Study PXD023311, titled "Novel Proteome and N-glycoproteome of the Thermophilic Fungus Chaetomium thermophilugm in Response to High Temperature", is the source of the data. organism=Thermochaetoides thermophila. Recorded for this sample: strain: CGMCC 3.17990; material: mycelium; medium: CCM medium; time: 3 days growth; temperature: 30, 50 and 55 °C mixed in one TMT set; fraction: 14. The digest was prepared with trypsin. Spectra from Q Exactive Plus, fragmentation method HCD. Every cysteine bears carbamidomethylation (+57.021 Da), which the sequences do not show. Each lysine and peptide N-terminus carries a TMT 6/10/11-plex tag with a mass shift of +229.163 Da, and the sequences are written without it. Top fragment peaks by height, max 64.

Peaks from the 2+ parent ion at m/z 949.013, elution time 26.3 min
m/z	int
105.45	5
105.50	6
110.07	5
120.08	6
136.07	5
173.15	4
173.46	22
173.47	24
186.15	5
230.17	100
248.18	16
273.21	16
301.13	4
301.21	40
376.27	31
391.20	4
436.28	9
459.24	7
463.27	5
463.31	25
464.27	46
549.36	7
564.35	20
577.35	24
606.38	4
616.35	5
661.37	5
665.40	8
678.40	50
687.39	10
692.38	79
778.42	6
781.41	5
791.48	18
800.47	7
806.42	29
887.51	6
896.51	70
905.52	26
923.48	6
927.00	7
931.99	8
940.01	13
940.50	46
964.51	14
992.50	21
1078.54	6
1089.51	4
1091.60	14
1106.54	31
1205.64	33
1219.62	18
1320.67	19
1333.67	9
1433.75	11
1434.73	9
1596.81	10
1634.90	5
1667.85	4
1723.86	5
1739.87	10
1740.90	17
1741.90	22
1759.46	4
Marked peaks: {"y1": 376.27, "y2": 463.31, "y3": 564.35, "y4": 678.40, "y5": 791.48, "y6": 905.52, "y7": 1091.60, "y8": 1205.64, "y9": 1320.67, "y10": 1433.75, "y11": 1596.81, "b1": 301.21, "b2": 464.27, "b3": 577.35, "b4": 692.38, "b5": 806.42, "b6": 992.50, "b7": 1106.54, "b8": 1219.62, "b9": 1333.67, "b10": 1434.73, "y4-NH3": 661.37, "y6-H2O": 887.51, "b7-NH3": 1089.51, "a1": 273.21, "a2": 436.28, "a3": 549.36, "a5": 778.42, "a6": 964.51, "a7": 1078.54, "parent-H2O++": 940.01, "parent-NH3++": 940.50, "int NW": 301.13, "imm. Y": 136.07, "tag ion": 230.17}
Best match: AYLDNWNINTSK - secure
Theoretical neutral mass: 1896.0147 Da; Explained intensity: 72%; Bonds covered: 11 of 11; Measured neutral mass: 1896.011 Da; Order taken from the database: none